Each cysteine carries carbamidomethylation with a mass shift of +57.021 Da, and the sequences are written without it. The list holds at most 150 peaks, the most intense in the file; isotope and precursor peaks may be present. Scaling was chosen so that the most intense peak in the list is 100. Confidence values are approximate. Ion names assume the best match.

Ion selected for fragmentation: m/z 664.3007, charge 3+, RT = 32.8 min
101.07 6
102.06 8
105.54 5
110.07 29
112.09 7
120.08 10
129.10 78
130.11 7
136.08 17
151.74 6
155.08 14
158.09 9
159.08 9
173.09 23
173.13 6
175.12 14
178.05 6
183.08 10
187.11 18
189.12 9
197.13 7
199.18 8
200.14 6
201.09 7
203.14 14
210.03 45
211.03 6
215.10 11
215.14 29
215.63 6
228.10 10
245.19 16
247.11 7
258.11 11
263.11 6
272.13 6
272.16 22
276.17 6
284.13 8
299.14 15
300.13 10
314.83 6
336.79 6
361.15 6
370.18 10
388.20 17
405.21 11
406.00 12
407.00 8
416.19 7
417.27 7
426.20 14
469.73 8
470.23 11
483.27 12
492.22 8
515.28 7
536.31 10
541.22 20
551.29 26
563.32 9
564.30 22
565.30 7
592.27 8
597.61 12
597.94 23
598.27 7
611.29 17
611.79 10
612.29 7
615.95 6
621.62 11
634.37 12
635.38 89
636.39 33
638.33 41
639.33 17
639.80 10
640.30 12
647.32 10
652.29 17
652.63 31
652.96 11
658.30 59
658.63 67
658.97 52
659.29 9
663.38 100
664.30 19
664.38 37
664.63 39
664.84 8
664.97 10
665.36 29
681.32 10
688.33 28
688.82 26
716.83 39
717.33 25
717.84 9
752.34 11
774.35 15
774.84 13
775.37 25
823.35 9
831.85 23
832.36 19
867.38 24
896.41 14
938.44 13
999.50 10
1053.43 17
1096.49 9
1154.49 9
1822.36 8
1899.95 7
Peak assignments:
a1 102.06
imm H 110.07
imm R-NH3 112.09
imm Y 136.08
y1-NH3 158.09
a2 173.09
y1 175.12
b2-H2O 183.08
b2 201.09
PGE internal 284.13
y7^2 388.20
b4-H2O 426.20
y8^2 469.73
b5-H2O 541.22
y5 551.29
y17^3 597.61
y17^3 isotope 597.94
y11^2 611.29
y11^2 isotope 611.79
y11^2 2nd isotope 612.29
y6 638.33
y6 isotope 639.33
y12^2 639.80
y12^2 isotope 640.30
precursor-H2O^3 658.30
precursor-H2O^3 isotope 658.63
precursor-H2O^3 2nd isotope 658.97
precursor^3 664.30
precursor^3 isotope 664.63
precursor^3 2nd isotope 664.97
y13^2 688.33
y14^2 716.83
y14^2 isotope 717.33
y14^2 2nd isotope 717.84
y15^2 774.35
y7 775.37
y16-NH3^2 823.35
y16^2 831.85
y16^2 isotope 832.36
b9 867.38
y8 938.44
b11 1053.43
ID: EAKDDGPGPGEYHSGVGYR
Estimated confidence: 99%
Other candidates: none
PTMs: none
Formula: C85H123N25O31
Calculated mass: 1989.8817 Da
Error: -0.7 ppm
Explained intensity: 44%
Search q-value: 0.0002
Protein's organism: Marchantia polymorpha
Precursor neutral mass: 1989.880 Da

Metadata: The sample was sourced from Marchantia polymorpha. Digestion was done with trypsin. Recorded with HCD fragmentation (instrument: Q Exactive).